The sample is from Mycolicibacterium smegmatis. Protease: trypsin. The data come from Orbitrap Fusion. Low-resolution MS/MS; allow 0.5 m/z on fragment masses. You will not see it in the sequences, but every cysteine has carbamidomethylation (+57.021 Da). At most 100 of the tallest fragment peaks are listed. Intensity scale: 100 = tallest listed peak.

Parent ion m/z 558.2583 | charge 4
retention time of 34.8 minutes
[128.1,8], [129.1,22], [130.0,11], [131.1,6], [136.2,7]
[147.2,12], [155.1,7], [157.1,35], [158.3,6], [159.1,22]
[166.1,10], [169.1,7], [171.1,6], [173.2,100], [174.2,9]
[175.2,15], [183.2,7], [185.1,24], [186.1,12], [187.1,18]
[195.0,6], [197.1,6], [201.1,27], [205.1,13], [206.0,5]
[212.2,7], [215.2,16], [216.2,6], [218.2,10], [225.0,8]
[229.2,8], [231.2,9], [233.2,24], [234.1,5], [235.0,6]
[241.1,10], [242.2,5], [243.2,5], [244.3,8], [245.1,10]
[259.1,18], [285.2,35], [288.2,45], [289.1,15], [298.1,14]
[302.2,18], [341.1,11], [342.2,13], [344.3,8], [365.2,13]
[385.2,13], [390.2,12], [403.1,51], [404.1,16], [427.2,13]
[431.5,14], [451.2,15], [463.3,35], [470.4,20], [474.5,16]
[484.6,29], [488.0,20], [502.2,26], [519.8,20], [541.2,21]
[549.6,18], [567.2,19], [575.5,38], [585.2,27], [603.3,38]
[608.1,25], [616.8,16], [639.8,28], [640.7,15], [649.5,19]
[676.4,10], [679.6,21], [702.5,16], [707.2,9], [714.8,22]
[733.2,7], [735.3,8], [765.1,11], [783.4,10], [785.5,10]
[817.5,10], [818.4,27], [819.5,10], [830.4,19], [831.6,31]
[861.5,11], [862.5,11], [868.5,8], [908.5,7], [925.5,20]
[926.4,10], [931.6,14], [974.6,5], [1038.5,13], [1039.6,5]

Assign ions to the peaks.
147.2 [y1], 218.2 [y2], 365.2 [y3], 502.2 [y4], 603.3 [y5], 868.5 [y8], 925.5 [y9], 463.3 [y9(2+)], 1038.5 [y10], 519.8 [y10(2+)], 765.1 [y14(2+)], 201.1 [b2], 129.1 [y1-H2O], 908.5 [y9-NH3], 173.2 [a2], 926.4 [y9 isotope], 1039.6 [y10 isotope]

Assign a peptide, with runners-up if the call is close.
{"TVTGEDVTMEELGGAHTHM[Oxidation]AK": "confident, 99%"}

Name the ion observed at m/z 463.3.
The peak at m/z 463.3 is y9(2+): the last 9 residues (GGAHTHMAK), charge 2+.

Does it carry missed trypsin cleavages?
Missed sites: 0.

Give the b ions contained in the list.
b2.

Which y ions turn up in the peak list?
y1, y2, y3, y4, y5, y8, y9, y10 and y14.